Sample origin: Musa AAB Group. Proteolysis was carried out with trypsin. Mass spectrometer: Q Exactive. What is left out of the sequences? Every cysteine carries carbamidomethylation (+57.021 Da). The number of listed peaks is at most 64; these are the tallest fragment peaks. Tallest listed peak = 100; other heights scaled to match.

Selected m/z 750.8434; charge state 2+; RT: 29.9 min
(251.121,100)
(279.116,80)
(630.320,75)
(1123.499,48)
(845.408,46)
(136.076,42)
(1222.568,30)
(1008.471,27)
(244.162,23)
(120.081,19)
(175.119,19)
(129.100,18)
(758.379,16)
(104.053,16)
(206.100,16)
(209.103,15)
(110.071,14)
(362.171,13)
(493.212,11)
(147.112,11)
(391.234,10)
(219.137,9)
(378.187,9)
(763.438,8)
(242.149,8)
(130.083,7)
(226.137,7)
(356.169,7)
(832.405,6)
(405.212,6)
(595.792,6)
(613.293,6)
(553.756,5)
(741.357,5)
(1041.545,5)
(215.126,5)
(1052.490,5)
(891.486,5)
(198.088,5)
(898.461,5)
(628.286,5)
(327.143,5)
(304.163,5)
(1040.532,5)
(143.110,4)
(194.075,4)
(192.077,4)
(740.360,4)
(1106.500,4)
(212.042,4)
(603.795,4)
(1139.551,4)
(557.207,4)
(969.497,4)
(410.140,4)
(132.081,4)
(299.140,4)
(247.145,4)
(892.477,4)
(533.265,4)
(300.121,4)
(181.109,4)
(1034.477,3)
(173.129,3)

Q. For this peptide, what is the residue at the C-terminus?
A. Arginine, R.

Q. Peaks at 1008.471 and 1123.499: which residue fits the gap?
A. They sit 115.028 apart, and that matches aspartate (D) (residue mass 115.027).

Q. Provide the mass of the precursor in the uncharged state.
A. Evaluating 2 × (m/z − 1.00728) gives 1499.672 Da.

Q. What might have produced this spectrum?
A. MFVDYSQPQTER (99%)

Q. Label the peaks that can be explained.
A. 251.121: a2, 279.116: b2, 630.320: y5, 1123.499: y9, 845.408: y7, 136.076: imm Y, 1222.568: y10, 1008.471: y8, 120.081: imm F, 175.119: y1, 758.379: y6, 104.053: imm M, 362.171: internal FVD, 493.212: b4, 378.187: b3, 405.212: y3, 613.293: y5-NH3, 741.357: y6-NH3, 304.163: y2, 740.360: y6-H2O, 247.145: internal FV, 533.265: y4

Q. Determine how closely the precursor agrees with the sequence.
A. Theoretical m/z = 750.8430, thus error = +0.5 ppm.

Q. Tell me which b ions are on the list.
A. b2, b3 and b4.